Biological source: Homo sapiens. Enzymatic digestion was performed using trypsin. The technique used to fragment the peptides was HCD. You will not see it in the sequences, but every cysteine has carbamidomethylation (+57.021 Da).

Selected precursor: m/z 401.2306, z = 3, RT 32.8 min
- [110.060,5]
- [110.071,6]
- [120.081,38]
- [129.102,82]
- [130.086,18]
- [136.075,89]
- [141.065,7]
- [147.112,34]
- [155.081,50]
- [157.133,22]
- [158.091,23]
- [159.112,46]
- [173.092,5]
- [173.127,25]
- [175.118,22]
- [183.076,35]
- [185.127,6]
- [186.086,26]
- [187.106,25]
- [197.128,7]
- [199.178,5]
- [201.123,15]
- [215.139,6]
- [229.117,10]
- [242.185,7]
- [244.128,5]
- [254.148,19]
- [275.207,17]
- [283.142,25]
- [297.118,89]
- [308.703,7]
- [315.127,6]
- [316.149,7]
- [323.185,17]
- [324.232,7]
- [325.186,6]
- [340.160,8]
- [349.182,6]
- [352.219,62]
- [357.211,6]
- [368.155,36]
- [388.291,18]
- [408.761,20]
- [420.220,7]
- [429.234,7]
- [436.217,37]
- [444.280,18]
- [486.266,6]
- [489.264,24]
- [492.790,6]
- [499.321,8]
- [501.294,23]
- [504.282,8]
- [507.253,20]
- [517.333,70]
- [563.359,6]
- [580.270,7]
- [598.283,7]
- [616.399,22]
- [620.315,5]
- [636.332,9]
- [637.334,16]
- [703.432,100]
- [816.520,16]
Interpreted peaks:
147.112: y1 +K
275.207: y2 +K
388.291: y3 +L
517.333: y4 +E
616.399: y5 +V
308.703: y5++
703.432: y6 +S
352.219: y6++
816.520: y7 +I
408.761: y7++
444.280: y8++ +A
501.294: y9++ +N
315.127: b3 +EAN
129.102: y1-H2O
130.086: y1-NH3
499.321: y4-H2O
492.790: y9-NH3++
183.076: b2-H2O
297.118: b3-H2O
368.155: b4-H2O
173.092: a2
157.133: int AI-CO
158.091: int AN-CO
159.112: int SV-CO
173.127: int IS-CO
185.127: int AI
186.086: int AN
187.106: int SV
201.123: int IS
229.117: int VE
242.185: int LK
316.149: int SVE
429.234: int ISVE
Match: EANAISVELKK
Probability: 99%
PTMs: none | Molecular formula: C52H92N14O18 | Precursor mass error: -1.2 ppm | Intensity explained: 65% | Bonds covered: 9 of 10 | Neutral mass: 1200.670 Da